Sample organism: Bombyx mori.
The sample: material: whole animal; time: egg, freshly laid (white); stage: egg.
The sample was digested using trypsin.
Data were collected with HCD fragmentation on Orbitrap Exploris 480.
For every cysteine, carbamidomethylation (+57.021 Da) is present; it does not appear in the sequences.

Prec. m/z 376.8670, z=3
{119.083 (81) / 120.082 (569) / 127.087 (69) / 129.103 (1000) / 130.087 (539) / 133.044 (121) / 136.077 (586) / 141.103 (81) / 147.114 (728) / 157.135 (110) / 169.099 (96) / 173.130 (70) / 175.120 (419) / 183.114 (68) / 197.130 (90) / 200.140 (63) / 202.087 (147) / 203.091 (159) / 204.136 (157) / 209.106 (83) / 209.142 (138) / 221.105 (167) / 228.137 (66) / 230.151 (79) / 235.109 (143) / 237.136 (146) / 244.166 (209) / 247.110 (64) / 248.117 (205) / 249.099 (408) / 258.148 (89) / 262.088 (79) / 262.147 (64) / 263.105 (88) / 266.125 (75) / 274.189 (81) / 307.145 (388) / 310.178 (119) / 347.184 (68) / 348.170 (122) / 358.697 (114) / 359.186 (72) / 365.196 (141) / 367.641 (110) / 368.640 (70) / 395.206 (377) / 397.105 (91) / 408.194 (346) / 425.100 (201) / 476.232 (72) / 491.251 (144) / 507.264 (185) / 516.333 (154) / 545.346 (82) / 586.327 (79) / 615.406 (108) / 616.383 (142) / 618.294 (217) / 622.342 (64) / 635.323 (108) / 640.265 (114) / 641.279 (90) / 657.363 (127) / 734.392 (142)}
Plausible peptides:
- IQH(+15.99)VQVTCK, more likely than not
Fragment assignments: 129.103 = y1-H2O | 130.087 = y1-NH3 | 133.044 = imm C(cam) | 147.114 = y1 | 307.145 = y2 | 358.697 = y6-H2O²⁺ | 359.186 = y6-NH3²⁺ | 395.206 = b3 | 408.194 = y3 | 507.264 = y4 | 618.294 = y5-NH3 | 635.323 = y5 | 734.392 = y6